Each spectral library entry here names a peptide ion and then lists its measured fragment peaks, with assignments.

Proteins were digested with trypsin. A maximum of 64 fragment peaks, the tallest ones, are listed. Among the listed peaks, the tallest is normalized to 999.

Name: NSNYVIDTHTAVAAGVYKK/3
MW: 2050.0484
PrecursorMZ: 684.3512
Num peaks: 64
300.093 96
316.121 389 b(3)
320.116 174
332.159 80
339.128 85
365.142 90 int SNY
370.188 88
408.106 94
419.187 81
451.185 200
457.172 114
474.193 171
479.180 156 b(4)
516.203 83
529.199 80
533.240 83
548.230 81
561.222 151 b(5)-NH3
562.721 78
564.264 96 b(10)-H2O++
568.264 229
572.823 91 y(11)++
578.255 172 b(5)
580.652 83
594.362 76 y(5)
613.757 88
623.346 247 y(12)++
645.848 91
647.320 85
647.716 91
650.664 85
661.252 94
678.676 449 precursor-NH3+++
679.353 211
728.399 86 y(14)-H2O++
736.424 255 y(7)
737.403 348 y(14)++
737.906 373 y(14)++ isotope
738.395 470
742.393 116
748.343 132
759.955 78
782.422 120
786.943 480 y(15)++
809.407 158
868.468 369 y(16)++
868.489 189
868.593 94
907.543 234
917.479 91
935.434 283
959.431 78
970.009 99
1088.473 88
1140.543 91
1360.709 628 y(13)
1366.563 202
1367.656 579
1572.870 999 y(15)
1735.934 859 y(16)
1849.973 800 y(17)
1918.994 199 y(18)-H2O
1946.987 444
2016.014 246
P(correct): 99%

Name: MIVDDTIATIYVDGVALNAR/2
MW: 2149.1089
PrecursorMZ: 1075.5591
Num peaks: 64
112.241 27
245.125 103 b(2)
286.169 44
315.099 34
344.194 26 b(3)
360.190 194 y(3)
459.219 31 b(4)
473.275 117 y(4)
484.236 25
526.249 43
527.279 24 y(5)-NH3
528.242 27
532.229 25
542.304 34
544.203 31
544.257 44
544.314 389 y(5)
559.215 25
562.216 52
574.250 180 b(5)
576.225 48
576.255 41
599.278 25
629.339 28
643.380 77 y(6)
647.267 52
657.294 89 b(6)-H2O
671.310 61
675.295 323 b(6)
675.360 28
676.309 33
692.326 51
700.404 333 y(7)
712.346 31
729.383 28
746.338 32
752.376 27
760.390 39
770.369 448 b(7)-H2O
788.358 40
788.385 368 b(7)
811.414 26
815.431 312 y(8)
841.401 39 b(8)-H2O
841.425 79
859.420 362 b(8)
859.447 25
914.506 250 y(9)
942.454 92 b(9)-H2O
944.519 27
953.989 33
960.461 155 b(9)
1010.504 26
1020.520 25
1055.544 250 b(10)-H2O
1073.559 52 b(10)
1077.558 404 y(10)
1077.580 180
1291.735 68
1292.700 75
1363.762 28
2132.098 217
2150.109 528
2151.113 999
P(correct): 99%

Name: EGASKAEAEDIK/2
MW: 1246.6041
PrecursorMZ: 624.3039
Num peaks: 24
260.192 27 y(2)
318.154 12
513.232 11
531.275 13 y(10)++
575.301 11 y(5)
608.252 22
616.274 12
616.767 98
704.343 30 y(6)
706.354 32
775.375 51 y(7)
821.380 34
873.400 12
903.473 29 y(8)
949.443 32
970.412 19 b(10)-H2O
988.426 35 b(10)
990.507 16 y(9)
1063.466 15
1118.562 48 y(11)
1203.528 19
1211.587 15
1229.590 230
1247.601 999 precursor
P(correct): 99%